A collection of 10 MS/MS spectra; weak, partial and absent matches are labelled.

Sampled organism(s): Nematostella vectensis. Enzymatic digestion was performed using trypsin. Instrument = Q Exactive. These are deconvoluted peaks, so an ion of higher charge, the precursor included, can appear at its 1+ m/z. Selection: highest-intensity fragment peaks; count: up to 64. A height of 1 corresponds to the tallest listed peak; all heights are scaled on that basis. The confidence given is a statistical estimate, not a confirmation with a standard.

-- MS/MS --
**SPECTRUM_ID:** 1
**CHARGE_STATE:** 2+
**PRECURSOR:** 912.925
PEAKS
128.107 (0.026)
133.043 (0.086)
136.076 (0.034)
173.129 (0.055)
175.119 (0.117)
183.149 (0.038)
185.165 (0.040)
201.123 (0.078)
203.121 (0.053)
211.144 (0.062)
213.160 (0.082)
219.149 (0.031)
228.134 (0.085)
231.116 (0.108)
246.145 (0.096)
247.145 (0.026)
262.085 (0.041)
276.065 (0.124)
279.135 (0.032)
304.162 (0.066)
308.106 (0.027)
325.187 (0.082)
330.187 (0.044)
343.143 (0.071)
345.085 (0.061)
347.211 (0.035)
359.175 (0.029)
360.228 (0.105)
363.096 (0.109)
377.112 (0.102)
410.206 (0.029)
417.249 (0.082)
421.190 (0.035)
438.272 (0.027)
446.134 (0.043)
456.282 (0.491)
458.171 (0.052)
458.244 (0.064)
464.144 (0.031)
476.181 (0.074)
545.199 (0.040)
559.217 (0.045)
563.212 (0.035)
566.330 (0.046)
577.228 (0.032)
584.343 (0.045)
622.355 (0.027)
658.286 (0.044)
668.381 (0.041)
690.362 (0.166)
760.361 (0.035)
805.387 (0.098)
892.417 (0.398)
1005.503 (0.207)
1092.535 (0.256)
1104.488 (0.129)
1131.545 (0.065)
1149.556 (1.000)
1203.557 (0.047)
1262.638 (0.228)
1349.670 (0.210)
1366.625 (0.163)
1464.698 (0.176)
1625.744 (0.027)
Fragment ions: nothing assigned
Best candidate: no peptide assigned

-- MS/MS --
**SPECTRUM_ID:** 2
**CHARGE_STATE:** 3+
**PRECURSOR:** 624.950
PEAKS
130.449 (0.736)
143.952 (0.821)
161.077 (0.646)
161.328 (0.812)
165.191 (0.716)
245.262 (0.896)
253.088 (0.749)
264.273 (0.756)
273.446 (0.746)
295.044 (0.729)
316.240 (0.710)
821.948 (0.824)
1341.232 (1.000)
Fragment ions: nothing assigned
Best candidate: none found

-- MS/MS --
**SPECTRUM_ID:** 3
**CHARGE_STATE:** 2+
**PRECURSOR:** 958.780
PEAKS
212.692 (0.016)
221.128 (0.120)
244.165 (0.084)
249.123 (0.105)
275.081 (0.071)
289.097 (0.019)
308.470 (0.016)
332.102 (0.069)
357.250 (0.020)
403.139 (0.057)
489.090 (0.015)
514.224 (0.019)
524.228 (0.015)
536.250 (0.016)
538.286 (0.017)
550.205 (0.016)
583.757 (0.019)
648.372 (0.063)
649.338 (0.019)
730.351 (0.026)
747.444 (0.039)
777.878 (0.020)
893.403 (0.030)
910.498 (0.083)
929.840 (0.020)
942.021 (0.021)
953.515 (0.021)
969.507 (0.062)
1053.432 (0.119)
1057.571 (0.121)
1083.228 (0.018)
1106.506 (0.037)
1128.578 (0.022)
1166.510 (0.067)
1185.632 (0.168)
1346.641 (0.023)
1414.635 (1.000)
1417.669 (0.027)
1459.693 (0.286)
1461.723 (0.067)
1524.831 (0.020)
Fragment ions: nothing assigned
Best candidate: no confident match

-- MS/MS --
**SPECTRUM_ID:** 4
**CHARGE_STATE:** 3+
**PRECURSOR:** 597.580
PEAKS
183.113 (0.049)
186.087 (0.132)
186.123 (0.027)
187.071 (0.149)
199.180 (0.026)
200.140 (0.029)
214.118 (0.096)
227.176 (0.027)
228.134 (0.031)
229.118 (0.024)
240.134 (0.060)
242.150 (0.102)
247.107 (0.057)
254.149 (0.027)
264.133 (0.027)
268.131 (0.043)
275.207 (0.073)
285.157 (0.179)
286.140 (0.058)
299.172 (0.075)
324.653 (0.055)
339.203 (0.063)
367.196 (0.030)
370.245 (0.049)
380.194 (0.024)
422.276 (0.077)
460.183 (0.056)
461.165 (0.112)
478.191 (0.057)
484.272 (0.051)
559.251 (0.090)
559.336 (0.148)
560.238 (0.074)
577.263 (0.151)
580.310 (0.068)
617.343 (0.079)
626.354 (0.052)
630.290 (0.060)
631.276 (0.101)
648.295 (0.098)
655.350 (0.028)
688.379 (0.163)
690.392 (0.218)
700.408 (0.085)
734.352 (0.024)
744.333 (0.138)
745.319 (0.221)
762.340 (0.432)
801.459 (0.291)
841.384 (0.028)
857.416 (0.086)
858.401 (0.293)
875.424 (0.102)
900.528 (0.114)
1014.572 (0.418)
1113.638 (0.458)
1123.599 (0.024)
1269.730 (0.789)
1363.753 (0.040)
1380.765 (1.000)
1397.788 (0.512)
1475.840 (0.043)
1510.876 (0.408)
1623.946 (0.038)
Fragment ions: {"y3 +GYK": 367.196, "y13 2+": 744.333}
Best candidate: GMDTRDC[Carbamidomethyl]MGQTGNGYK (30%); anything else (70%)

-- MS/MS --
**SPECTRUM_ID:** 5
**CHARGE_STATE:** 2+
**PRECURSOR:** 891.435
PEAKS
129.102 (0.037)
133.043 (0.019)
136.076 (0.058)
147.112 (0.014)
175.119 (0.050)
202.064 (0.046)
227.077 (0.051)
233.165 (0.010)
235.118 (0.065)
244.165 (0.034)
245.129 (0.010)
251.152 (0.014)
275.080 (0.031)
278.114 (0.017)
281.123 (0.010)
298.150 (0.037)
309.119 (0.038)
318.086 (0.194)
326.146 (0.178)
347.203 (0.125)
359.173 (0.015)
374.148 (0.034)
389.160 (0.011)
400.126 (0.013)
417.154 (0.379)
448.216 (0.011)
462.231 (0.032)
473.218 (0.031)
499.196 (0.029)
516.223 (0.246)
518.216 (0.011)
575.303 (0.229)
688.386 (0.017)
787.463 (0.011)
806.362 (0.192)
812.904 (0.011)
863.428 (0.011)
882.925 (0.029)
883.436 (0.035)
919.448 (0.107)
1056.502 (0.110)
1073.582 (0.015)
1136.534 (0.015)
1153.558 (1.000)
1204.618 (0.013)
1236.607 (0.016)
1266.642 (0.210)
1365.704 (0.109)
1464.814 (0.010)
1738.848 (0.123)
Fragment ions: nothing assigned
Best candidate: none found

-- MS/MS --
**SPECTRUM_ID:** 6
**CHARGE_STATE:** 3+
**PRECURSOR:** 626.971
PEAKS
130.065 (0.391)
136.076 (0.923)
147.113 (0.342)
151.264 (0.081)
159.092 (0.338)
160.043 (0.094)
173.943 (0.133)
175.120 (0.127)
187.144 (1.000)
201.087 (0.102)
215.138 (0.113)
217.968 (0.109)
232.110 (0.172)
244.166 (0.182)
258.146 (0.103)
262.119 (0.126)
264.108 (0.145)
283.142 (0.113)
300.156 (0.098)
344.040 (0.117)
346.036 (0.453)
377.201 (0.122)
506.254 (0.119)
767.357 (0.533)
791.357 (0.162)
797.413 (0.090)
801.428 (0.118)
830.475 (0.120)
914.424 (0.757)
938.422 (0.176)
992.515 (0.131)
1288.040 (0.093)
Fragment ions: nothing assigned
Best candidate: no peptide assigned

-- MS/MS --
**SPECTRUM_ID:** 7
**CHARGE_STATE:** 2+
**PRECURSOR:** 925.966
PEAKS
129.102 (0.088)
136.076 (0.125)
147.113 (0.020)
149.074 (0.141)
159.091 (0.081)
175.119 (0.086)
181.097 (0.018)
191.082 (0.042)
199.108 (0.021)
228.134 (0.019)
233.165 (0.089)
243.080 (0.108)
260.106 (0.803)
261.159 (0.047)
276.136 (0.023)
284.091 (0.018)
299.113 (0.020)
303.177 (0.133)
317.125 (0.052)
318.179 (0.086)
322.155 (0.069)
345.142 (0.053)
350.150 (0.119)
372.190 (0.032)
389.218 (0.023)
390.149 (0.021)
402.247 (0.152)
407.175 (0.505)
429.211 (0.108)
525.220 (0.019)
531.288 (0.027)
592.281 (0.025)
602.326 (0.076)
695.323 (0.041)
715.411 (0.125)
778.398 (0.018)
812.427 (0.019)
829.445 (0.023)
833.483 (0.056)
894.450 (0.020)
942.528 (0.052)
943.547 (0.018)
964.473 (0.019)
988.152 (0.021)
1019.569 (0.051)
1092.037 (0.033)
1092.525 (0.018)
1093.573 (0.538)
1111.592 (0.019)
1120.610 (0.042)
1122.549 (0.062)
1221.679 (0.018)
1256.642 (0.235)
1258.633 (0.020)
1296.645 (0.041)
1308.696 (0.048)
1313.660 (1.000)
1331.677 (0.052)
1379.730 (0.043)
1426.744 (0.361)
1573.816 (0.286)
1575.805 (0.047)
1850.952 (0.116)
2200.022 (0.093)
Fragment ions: {"y1 +R": 175.119, "y7": 833.483, "y8 +W": 1019.569, "y9 +T": 1120.610, "y11 +ST": 1308.696, "y12 +A": 1379.730, "y6-NH3": 715.411, "y10-H2O 2+": 602.326, "imm(W)": 159.091}
Best candidate: GTDPTASTTWTFSPILR (80%); anything else (20%)

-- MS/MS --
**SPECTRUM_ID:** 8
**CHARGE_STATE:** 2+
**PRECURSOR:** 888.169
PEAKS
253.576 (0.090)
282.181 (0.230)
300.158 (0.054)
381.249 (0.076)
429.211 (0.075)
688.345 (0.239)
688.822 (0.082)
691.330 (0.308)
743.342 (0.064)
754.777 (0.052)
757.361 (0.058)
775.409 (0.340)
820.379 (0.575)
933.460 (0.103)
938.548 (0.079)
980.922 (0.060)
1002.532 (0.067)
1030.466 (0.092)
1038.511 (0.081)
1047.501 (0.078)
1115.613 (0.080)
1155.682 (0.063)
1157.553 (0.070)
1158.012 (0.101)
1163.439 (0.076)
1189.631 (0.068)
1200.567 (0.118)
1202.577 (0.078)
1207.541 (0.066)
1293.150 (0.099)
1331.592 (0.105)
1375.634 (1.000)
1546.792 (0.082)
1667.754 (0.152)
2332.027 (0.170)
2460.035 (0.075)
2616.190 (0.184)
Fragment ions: nothing assigned
Best candidate: no reliable match

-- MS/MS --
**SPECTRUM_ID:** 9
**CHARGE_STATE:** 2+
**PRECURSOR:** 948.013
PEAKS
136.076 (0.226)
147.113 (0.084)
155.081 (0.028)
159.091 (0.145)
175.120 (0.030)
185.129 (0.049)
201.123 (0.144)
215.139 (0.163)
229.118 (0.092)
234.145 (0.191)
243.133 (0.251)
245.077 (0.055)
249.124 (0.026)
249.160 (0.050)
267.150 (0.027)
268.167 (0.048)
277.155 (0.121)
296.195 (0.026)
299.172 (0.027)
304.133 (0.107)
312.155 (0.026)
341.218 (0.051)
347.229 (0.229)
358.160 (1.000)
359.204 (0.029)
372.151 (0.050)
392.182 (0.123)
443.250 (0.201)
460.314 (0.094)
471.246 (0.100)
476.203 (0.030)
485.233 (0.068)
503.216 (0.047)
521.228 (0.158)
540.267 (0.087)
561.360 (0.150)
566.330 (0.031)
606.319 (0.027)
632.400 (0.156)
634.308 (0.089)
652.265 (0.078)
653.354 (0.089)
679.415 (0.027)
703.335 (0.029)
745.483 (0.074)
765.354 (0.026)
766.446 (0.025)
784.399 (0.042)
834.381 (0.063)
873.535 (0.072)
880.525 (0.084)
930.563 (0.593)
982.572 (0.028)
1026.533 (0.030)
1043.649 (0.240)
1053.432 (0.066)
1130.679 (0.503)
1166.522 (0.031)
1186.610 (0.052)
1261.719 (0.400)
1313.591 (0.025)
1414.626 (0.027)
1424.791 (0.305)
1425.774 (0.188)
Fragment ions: nothing assigned
Best candidate: none found

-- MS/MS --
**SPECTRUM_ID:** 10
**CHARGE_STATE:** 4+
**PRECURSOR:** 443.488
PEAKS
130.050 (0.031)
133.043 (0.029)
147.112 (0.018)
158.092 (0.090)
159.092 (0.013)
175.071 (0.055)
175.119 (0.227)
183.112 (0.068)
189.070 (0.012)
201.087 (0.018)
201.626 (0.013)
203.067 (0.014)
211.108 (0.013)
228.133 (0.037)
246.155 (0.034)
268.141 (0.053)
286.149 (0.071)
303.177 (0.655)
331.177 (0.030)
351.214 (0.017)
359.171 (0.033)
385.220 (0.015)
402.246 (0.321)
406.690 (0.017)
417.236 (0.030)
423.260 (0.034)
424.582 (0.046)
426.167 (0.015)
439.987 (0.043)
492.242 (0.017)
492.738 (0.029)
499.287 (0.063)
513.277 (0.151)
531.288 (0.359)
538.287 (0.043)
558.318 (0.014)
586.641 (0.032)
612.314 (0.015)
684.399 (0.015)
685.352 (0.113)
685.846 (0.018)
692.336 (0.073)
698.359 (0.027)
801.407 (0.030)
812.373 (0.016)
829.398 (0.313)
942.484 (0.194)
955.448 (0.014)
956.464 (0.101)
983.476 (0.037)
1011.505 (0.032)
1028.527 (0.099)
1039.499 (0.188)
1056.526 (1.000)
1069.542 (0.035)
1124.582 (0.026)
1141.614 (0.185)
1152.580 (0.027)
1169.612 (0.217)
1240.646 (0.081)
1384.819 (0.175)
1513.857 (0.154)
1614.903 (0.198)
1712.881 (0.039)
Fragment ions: nothing assigned
Best candidate: unidentified